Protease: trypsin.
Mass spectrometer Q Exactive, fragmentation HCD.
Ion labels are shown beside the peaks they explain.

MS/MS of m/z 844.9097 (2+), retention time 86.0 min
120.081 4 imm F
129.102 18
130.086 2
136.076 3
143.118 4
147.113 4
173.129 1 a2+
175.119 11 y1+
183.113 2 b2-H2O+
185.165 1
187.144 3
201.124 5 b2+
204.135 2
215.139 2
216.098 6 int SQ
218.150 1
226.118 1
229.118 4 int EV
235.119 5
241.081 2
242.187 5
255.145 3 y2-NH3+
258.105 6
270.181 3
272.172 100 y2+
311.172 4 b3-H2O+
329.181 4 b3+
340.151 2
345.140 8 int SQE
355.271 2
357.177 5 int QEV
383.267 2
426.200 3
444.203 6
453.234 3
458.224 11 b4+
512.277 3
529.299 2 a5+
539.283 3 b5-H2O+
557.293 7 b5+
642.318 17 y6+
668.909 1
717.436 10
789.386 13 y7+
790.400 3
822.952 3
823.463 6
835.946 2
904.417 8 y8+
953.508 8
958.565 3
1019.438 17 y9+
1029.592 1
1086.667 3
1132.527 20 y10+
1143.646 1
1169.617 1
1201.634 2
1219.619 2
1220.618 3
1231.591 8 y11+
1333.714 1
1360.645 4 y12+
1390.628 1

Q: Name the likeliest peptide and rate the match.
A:
* LSQEVIDDFPASDPR | 0.99